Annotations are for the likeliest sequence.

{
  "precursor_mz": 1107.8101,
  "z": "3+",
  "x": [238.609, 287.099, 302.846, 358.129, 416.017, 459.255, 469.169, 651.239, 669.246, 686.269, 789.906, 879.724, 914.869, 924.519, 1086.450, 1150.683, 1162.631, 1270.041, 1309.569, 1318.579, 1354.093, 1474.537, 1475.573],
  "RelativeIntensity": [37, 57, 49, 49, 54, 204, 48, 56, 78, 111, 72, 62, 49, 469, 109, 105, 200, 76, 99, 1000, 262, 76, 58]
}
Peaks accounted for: 287.099 = int GN(deam)N, 459.255 = y4, 469.169 = b5-H2O, 669.246 = b7-NH3, 686.269 = b7, 789.906 = y15++, 924.519 = y9, 1162.631 = y11, 1270.041 = y23++, 1309.569 = y24-H2O++, 1318.579 = y24++, 1354.093 = y25++
Suggested sequence: AEGN(deam)NQAPGEEEEEEEEATN(deam)THPPASLPSQK
Match probability: 25%
Not ruled out: AEGNN(deam)QAPGEEEEEEEEATN(deam)THPPASLPSQK (prob. 25%); AEGNNQ(deam)APGEEEEEEEEATN(deam)THPPASLPSQK (prob. 5%)
Positional isomers that this scan does not fully resolve.
Measured neutral mass: 3320.408 Da

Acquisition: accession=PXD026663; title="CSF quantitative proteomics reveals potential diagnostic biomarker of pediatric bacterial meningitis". Organism(s): Homo sapiens. Sample conditions: material: cerebrospinal fluid. The proteins underwent trypsin digestion. Acquisition was done on Q Exactive. Charge deconvolution was applied to those fragments whose charge was readable.